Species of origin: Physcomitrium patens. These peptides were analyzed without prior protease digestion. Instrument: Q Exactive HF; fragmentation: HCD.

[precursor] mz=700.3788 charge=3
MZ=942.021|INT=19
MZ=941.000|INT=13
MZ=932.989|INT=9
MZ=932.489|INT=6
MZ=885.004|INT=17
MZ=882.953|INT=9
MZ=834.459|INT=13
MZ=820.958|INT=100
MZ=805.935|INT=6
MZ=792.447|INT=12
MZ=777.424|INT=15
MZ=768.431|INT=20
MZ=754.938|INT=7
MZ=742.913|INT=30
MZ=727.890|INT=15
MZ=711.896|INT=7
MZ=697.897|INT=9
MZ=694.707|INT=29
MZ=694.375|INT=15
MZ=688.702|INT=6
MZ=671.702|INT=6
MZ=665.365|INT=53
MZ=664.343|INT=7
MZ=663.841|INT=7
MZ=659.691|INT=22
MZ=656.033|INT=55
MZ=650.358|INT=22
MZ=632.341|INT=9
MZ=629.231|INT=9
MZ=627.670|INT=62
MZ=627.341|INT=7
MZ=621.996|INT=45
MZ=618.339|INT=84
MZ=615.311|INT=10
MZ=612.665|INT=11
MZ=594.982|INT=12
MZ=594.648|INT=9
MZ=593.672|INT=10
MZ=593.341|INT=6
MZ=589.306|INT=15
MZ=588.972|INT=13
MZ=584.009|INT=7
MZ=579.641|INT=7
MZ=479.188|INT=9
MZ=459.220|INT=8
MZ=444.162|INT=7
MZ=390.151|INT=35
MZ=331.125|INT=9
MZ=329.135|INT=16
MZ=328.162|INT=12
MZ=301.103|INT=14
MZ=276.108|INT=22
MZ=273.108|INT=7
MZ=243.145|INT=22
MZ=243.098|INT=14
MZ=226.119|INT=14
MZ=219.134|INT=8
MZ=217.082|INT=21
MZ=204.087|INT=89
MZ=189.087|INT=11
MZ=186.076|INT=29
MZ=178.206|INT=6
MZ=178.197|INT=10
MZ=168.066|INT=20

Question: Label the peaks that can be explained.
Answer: y2 +IS (219.134), y16^2 (742.913), y17^2 +V (792.447), y18^2 +G (820.958), y19^2 +K (885.004), y20^2 +N (942.021), b2 +SE (217.082), b3 +N (331.125), b4 +K (459.220), b6 +GV (615.311), b14^2 (663.841), b15^2 +K (727.890), b16^2 +V (777.424), b17^2 +G (805.935), b20^2 +GNV (941.000), y7-18 (627.341), b19-17^2 (882.953), b20-17^2 (932.489), a2 (189.087), p-18^3 (694.375), p-17^3 (694.707), VGGN internal (328.162), b14^2 iso1 (664.343), b20-17^2 iso1 (932.989)

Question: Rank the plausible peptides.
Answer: SENKGVGGSGPRVTKVGGNVIS, almost certain

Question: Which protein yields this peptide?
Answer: Inhibitor I9 domain-containing protein (LOC112275146, A0A2K1IN07), residues 136 to 157.

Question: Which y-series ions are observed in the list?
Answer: y2, y16, y17, y18, y19 and y20.